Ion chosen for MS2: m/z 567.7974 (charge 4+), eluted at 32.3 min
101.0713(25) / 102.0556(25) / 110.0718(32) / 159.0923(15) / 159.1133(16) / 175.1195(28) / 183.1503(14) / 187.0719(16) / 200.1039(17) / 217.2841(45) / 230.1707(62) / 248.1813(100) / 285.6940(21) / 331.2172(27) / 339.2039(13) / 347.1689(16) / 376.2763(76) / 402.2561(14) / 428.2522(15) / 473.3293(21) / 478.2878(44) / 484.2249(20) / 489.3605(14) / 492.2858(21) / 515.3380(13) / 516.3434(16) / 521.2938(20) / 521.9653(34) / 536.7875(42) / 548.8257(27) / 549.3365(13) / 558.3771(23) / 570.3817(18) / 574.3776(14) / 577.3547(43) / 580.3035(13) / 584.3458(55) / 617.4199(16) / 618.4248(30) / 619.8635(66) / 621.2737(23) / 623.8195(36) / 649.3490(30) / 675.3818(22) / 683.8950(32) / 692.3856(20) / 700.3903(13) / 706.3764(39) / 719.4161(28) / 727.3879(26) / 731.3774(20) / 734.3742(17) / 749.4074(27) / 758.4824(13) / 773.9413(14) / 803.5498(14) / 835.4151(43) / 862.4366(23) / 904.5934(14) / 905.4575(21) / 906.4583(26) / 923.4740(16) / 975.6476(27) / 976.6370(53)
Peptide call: [TMT6plex]-TFVN[Deamidated]GSSVSSPIQLHHGDR
Confidence in the match: confident, 99%
PTMs: a TMT 6/10/11-plex tag on the N-terminus and deamidation on N4 | Precursor error: +4.7 ppm | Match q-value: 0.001 | From protein: Kinesin family member 13B (Kif13b, A0ABK0LK29) | Location: 587-605 | Organism: Rattus norvegicus | Observed mass: 2267.160 Da | Residues whose order the peaks leave open: P11-I12, L14-H15, G17-D18
Peak assignments:
- y(1), 175.1195
- y(3), 347.1689
- y(4), 484.2249
- y(6), 734.3742
- y(7), 862.4366
- y(9) 2+, 536.7875
- y(10) 2+, 580.3035
- y(11) 2+, 623.8195
- b(1), 331.2172
- b(2), 478.2878
- b(3), 577.3547
- b(4), 692.3856
- b(5), 749.4074
- b(7), 923.4740
- b(7)-H2O, 905.4575
- b(7)-NH3, 906.4583
- int PIQ, 339.2039
- Q immonium, 101.0713
- H immonium, 110.0718
- intact tag, 230.1707

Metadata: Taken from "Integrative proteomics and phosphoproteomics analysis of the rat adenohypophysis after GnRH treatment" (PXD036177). The specimen is from Rattus norvegicus. Sample conditions: material: adenohypophysis; multiplexed conditions: negative control and GnRH (gonadorelin) treated. Enzyme used for proteolysis: trypsin. The instrument was Q Exactive HF, and the fragmentation method was HCD.